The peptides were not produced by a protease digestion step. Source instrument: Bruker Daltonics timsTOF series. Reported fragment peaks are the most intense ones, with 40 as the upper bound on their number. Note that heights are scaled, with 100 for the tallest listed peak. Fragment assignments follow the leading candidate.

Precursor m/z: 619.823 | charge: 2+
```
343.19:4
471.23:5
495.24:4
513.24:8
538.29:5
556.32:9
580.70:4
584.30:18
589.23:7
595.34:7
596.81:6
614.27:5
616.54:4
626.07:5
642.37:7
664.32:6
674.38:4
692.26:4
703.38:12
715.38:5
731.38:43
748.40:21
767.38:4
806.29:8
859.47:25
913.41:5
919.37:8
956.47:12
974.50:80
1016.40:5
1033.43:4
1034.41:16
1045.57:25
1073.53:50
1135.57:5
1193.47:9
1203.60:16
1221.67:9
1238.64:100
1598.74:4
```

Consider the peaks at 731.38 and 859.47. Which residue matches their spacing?
The spacing of 128.09 matches lysine (K), whose residue mass is 128.09.

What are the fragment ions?
343.19: KDV internal
471.23: b4
703.38: a6
731.38: b6
859.47: b7
974.50: b8
1238.64: precursor

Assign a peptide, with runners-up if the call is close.
AERNIFKDVF [very high, 99%]

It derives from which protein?
GTPase IMAP family member 7 (GIMAP7, Q8NHV1), residues 268 to 277.

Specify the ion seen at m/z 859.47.
Ion b7 is the peak at m/z 859.47: the first 7 residues (AERNIFK), charge 1+.

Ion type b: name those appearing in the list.
b4, b6, b7 and b8.